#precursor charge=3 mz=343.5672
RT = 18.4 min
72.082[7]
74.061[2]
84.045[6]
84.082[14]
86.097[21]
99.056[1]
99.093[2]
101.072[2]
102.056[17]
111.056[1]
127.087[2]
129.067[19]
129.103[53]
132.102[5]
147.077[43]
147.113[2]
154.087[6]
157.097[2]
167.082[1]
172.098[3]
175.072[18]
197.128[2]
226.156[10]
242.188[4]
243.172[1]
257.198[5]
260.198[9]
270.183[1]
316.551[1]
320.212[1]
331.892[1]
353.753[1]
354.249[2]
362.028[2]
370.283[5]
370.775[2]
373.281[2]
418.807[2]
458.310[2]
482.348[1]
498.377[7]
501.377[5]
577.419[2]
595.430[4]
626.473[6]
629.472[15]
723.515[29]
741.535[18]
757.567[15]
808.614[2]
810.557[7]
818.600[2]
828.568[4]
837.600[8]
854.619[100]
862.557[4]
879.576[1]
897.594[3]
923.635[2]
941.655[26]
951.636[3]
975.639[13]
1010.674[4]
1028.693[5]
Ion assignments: y1 (132.102), y2 (260.198), y3 (373.281), y4 (501.377), y5 (629.472), y6 (757.567), y7 (854.619), y8 (941.655), b2 (175.072), b8 (897.594), y2-H2O (242.188), y2-NH3 (243.172), y6-NH3++ (370.775), y7-NH3 (837.600), y8-H2O (923.635), b8-H2O (879.576), a2 (147.077), internal-PK (226.156), internal-KK (257.198), internal-PKK (354.249), internal-KKI (370.283), internal-PKKK (482.348), internal-KKKI (498.377), internal-PKKKI (595.430), imm(K-NH3) (84.082), imm(L/I) (86.097)
Match: SSPKKKIKL
Certainty: very strong, 99%
Not ruled out: none close
Elemental formula: C47H89N13O12 | Backbone bonds with an ion: 8 of 8 | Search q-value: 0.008 | Protein: ATP-dependent RNA helicase DDX24 (DDX24, Q9GZR7) | Location: 93-101 | Taxon: Homo sapiens | Measured neutral mass: 1027.680 Da

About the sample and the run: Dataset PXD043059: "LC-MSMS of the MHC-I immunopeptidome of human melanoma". Taxon: Homo sapiens. Sample details: extract: MHC class I immunoprecipitated peptides. No protease step here; the peptides were measured undigested. Instrument | orbitrap.